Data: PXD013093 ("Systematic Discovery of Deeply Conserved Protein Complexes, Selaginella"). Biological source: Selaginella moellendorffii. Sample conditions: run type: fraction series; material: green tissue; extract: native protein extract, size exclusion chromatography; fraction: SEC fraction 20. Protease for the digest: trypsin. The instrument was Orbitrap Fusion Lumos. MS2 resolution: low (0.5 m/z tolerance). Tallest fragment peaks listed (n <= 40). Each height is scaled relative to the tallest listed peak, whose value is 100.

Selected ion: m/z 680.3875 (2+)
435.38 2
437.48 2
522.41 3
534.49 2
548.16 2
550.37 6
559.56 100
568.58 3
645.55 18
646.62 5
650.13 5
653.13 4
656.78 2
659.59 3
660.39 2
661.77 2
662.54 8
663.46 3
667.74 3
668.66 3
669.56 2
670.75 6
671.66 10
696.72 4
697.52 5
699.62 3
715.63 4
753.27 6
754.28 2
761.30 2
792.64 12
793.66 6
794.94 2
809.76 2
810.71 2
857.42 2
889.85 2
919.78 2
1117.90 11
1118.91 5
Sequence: EIPDLFPILFR, probability 0.99
Theoretical neutral mass: 1358.7598 Da | Explained intensity: 68% | Bonds covered: 3 of 10 | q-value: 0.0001
Assignments:
437.48 → b4-H2O
559.56 → y9(2+)
568.58 → b5
645.55 → y5
646.62 → y5 13C
671.66 → prec-H2O(2+)
697.52 → b6-H2O
715.63 → b6
792.64 → y6
793.66 → y6 13C
1117.90 → y9
1118.91 → y9 13C